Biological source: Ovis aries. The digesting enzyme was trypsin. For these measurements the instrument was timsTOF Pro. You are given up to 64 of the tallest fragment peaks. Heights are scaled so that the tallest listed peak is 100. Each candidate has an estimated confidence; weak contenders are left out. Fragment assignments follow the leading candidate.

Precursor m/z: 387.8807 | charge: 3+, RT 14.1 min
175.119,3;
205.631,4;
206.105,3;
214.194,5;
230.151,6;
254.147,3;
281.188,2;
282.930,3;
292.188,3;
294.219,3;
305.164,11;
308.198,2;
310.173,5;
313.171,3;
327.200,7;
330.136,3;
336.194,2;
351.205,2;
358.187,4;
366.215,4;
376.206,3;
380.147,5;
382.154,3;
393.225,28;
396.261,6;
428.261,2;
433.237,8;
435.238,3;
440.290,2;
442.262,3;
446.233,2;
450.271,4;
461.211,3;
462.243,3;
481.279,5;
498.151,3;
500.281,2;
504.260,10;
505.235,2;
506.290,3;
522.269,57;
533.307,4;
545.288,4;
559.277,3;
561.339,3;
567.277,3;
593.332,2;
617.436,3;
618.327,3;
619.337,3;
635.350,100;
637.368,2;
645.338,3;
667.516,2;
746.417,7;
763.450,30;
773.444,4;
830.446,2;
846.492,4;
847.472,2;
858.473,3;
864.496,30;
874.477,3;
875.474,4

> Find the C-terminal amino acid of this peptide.
Arginine, i.e. R.

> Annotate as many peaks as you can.
175.12 → y(1)
230.15 → int TK
305.16 → y(2)-NH3
376.21 → b(7)-H2O++
393.23 → y(3)
440.29 → int PTKI
481.28 → y(8)++
504.26 → y(4)-H2O
522.27 → y(4)
618.33 → y(5)-NH3
635.35 → y(5)
746.42 → y(6)-NH3
763.45 → y(6)
846.49 → y(7)-H2O
847.47 → y(7)-NH3
864.50 → y(7)

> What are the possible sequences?
1. AEPTKIEAFR [0.99]